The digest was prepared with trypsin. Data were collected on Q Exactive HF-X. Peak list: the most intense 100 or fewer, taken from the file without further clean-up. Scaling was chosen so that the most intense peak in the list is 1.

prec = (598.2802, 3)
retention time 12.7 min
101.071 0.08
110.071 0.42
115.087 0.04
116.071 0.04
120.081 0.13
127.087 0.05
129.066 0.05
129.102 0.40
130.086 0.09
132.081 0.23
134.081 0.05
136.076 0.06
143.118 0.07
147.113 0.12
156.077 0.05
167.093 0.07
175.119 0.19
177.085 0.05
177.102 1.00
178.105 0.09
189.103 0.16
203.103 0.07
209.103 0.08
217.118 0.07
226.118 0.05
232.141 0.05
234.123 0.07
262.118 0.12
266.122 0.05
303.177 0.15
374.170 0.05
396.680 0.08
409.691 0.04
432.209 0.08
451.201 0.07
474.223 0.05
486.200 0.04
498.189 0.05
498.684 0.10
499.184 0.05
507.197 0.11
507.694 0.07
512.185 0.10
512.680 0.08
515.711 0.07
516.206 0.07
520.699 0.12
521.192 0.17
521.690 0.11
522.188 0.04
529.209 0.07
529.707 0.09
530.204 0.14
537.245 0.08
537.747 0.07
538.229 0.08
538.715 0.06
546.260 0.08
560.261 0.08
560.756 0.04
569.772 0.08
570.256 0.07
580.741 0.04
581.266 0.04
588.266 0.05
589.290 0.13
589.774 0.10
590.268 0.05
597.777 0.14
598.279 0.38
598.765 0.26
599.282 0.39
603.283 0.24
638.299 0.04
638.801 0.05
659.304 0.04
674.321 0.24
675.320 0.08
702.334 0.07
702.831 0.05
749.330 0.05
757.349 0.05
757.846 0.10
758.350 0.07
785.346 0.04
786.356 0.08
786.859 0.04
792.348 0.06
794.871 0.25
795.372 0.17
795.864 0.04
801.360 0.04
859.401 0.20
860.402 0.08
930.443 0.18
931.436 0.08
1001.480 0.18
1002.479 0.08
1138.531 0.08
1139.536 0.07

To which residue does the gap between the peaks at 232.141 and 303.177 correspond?
Taking the difference yields 71.036, in agreement with alanine (A), residue mass 71.037.

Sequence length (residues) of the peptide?
The peptide has 18 residues.

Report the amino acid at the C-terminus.
Arginine (R).

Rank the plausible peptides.
#1 [Carbamidomethyl]-FGQGAHHAAGQAGNEAGR [fairly high, 85%]
#2 another sequence or form [very low, 15%]

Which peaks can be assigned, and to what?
[(175.119, "y1"), (232.141, "y2"), (303.177, "y3"), (546.260, "y5"), (603.283, "y6"), (674.321, "y7"), (859.401, "y9"), (930.443, "y10"), (1001.480, "y11"), (1138.531, "y12"), (569.772, "y12^2"), (638.299, "y13^2"), (702.334, "y15^2"), (794.871, "y17^2"), (262.118, "b2"), (792.348, "b7"), (396.680, "b7^2"), (560.261, "b11^2"), (785.346, "y8-17"), (560.756, "y12-18^2"), (757.349, "y16-18^2"), (757.846, "y16-17^2"), (786.356, "y17-17^2"), (177.102, "a1"), (234.123, "a2"), (598.279, "precursor^3"), (129.066, "GA internal"), (209.103, "AH internal"), (266.122, "GAH internal"), (101.071, "Imm-Q"), (110.071, "Imm-H"), (120.081, "Imm-F"), (178.105, "a1 M+1"), (638.801, "y13^2 M+1"), (675.320, "y7 M+1"), (702.831, "y15^2 M+1"), (758.350, "y16-17^2 M+1"), (786.859, "y17-17^2 M+1"), (795.372, "y17^2 M+1"), (860.402, "y9 M+1"), (1002.479, "y11 M+1"), (1139.536, "y12 M+1")]

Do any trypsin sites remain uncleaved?
Zero missed sites.

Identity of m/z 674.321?
m/z 674.321 is due to y7, that is, the last 7 residues (AGNEAGR), charge 1+.